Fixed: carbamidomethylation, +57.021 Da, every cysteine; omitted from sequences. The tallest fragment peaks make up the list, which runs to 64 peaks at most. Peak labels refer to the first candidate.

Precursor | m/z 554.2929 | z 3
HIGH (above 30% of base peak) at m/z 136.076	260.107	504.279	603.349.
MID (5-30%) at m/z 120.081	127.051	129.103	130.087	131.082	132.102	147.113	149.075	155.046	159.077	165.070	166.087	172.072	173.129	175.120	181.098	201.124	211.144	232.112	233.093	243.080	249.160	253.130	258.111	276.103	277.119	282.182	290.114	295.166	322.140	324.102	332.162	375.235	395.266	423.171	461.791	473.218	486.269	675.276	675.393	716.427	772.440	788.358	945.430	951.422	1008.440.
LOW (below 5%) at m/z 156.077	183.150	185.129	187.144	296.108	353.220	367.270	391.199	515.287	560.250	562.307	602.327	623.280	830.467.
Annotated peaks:
127.051 → b2-H2O
175.120 → y1
375.235 → y3
473.218 → b9^2+
486.269 → y4-H2O
504.279 → y4
515.287 → b5
603.349 → y5
716.427 → y6
830.467 → y7
945.430 → b9
Putative peptide: SGKLEDSNNLVESLR, probability 0.99
Mods: none
Precursor mass error: +8.5 ppm
Explained intensity: 18%
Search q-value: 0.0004
Species: Nematostella vectensis
Measured neutral mass: 1659.857 Da

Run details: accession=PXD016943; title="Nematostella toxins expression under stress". The sample was obtained from Nematostella vectensis. Experimental condition: material: whole polyps (3 females pooled); strain: North Carolina population; treatment: control (20 °C, normal conditions). Protease used: trypsin. Setup: Q Exactive, HCD.